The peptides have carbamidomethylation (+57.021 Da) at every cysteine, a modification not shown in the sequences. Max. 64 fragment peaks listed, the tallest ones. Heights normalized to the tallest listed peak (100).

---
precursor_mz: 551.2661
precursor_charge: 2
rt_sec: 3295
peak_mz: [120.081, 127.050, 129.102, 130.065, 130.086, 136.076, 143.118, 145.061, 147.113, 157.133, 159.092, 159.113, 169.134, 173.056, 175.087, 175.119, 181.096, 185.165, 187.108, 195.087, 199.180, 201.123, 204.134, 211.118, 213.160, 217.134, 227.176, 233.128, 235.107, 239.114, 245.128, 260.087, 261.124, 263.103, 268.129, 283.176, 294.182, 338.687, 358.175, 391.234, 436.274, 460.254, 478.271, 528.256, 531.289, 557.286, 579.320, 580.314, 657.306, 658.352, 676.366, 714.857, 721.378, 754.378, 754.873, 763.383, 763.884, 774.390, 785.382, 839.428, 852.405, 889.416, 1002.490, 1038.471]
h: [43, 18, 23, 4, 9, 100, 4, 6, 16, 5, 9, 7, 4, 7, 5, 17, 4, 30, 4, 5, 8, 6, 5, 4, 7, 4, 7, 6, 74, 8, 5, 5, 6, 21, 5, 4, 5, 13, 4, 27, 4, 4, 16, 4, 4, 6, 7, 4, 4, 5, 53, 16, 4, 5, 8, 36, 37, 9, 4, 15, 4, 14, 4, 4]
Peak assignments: 120.081 is Imm-F, 129.102 is y(1)-H2O, 130.086 is y(1)-NH3, 136.076 is Imm-Y, 147.113 is y(1), 217.134 is PF-CO internal, 233.128 is YP-CO internal, 235.107 is a(2), 245.128 is PF internal, 261.124 is YP internal, 263.103 is b(2), 294.182 is y(2), 338.687 is y(6)^2, 391.234 is y(3), 460.254 is y(4)-H2O, 478.271 is y(4), 579.320 is y(5), 658.352 is y(6)-H2O, 676.366 is y(6), 839.428 is y(7)
Putative peptide: DFYPTSPFK, probability 0.99
Modifications: none; Calculated monoisotopic mass: 1100.5179 Da; Matched intensity: 56%; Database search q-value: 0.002; Measured neutral mass: 1100.518 Da; Peptide ends: one end was not made by the enzyme

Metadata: Recorded for this sample: organism: Metallosphaera javensis; material: whole cells; treatment: none (host monoculture). The digestion used trypsin. How were the spectra acquired? On Orbitrap Exploris 480, using HCD.